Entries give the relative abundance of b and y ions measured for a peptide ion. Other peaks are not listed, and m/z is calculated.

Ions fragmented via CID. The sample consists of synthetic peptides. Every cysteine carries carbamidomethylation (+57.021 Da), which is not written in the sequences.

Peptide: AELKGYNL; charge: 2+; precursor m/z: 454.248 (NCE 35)
132.102 60 "y1+"
201.087 460 "b2+"
246.145 150 "y2+"
314.171 120 "b3+"
354.208 20 "y6++"
388.701 270 "b7++"
409.208 20 "y3+"
418.729 60 "y7++"
442.266 100 "b4+"
466.230 50 "y4+"
594.325 220 "y5+"
662.351 250 "b6+"
707.409 1000 "y6+"
776.394 540 "b7+"
836.451 10 "y7+"

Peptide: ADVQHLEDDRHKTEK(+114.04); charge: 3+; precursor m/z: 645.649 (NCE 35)
261.156 50 "y1+"
286.140 30 "b3+"
390.198 10 "y2+"
414.198 10 "b4+"
456.754 210 "y6++"
491.246 50 "y3+"
514.268 1000 "y7++"
551.257 70 "b5+"
571.781 140 "y8++"
590.273 20 "b10++"
619.341 40 "y4+"
636.302 100 "y9++"
658.803 10 "b11++"
664.341 60 "b6+"
692.844 170 "y10++"
722.850 90 "b12++"
756.400 30 "y5+"
761.374 290 "y11++"
773.374 10 "b13++"
793.384 30 "b7+"
825.403 120 "y12++"
837.895 50 "b14++"
874.937 90 "y13++"
908.411 340 "b8+"
912.501 10 "y6+"
932.451 10 "y14++"
1023.438 30 "b9+"

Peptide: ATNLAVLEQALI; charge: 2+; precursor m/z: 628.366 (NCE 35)
245.186 20 "y2+"
316.223 20 "y3+"
400.219 40 "b4+"
444.282 100 "y4+"
471.256 90 "b5+"
570.325 790 "b6+"
573.324 270 "y5+"
683.409 230 "b7+"
686.408 1000 "y6+"
785.477 120 "y7+"
812.451 90 "b8+"
856.514 40 "y8+"
940.510 40 "b9+"
1011.547 150 "b10+"
1124.631 130 "b11+"

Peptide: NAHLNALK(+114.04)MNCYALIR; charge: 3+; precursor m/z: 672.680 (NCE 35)
288.203 90 "y2+"
311.159 20 "b6++"
318.197 20 "y5++"
323.146 30 "b3+"
398.213 30 "y6++"
401.287 120 "y3+"
436.230 60 "b4+"
455.234 60 "y7++"
472.324 170 "y4+"
488.770 100 "b8++"
520.754 120 "y8++"
550.273 70 "b5+"
554.290 80 "b9++"
611.311 650 "b10++"
621.310 130 "b6+"
635.388 1000 "y5+"
641.823 250 "y9++"
691.327 40 "b11++"
698.365 70 "y10++"
734.394 310 "b7+"
772.858 40 "b12++"
790.905 70 "y12++"
795.418 240 "y6+"
808.377 120 "b13++"
847.447 130 "y13++"
864.919 30 "b14++"
909.461 280 "y7+"
915.977 30 "y14++"
921.461 170 "b15++"
951.495 20 "y15++"
976.532 60 "b8+"
1040.502 160 "y8+"
1107.573 10 "b9+"
1282.640 20 "y9+"

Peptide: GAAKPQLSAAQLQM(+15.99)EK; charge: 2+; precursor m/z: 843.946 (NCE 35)
328.198 20 "b4+"
423.191 40 "y3+"
467.737 10 "y8++"
551.249 30 "y4+"
553.309 20 "b6+"
664.333 60 "y5+"
666.393 90 "b7+"
680.350 90 "y12++"
706.372 10 "b14++"
744.398 150 "y13++"
753.425 50 "b8+"
770.893 40 "b15++"
779.917 70 "y14++"
792.392 50 "y6+"
824.462 60 "b9+"
863.429 70 "y7+"
895.500 60 "b10+"
934.466 70 "y8+"
1021.498 180 "y9+"
1023.558 70 "b11+"
1134.582 70 "y10+"
1136.642 80 "b12+"
1262.641 20 "y11+"
1264.701 80 "b13+"
1359.694 1000 "y12+"
1411.736 20 "b14+"
1540.779 10 "b15+"

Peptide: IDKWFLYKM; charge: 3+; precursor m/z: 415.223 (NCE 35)
150.058 30 "y1+"
221.112 10 "y3++"
229.118 50 "b2+"
272.150 30 "b4++"
278.153 120 "y2+"
345.684 50 "b5++"
351.188 50 "y5++"
357.213 20 "b3+"
402.226 40 "b6++"
441.217 290 "y3+"
444.228 10 "y6++"
483.758 30 "b7++"
508.275 350 "y7++"
543.293 30 "b4+"
547.805 60 "b8++"
554.301 140 "y4+"
565.789 1000 "y8++"
690.361 90 "b5+"
701.369 20 "y5+"
803.445 20 "b6+"
966.508 20 "b7+"

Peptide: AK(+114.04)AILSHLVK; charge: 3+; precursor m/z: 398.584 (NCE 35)
147.113 160 "y1+"
157.595 160 "b2++"
246.181 120 "y2+"
248.666 200 "y4++"
249.655 30 "b4++"
292.182 280 "y5++"
306.197 30 "b5++"
314.182 230 "b2+"
348.724 450 "y6++"
349.713 80 "b6++"
359.265 310 "y3+"
385.219 230 "b3+"
405.266 100 "y7++"
418.243 220 "b7++"
440.784 1000 "y8++"
474.785 390 "b8++"
496.324 320 "y4+"
498.303 570 "b4+"
524.319 400 "b9++"
561.853 150 "y9++"
583.356 780 "y5+"
611.388 120 "b5+"
696.440 630 "y6+"
698.420 160 "b6+"
809.524 50 "y7+"
835.478 20 "b7+"
880.561 70 "y8+"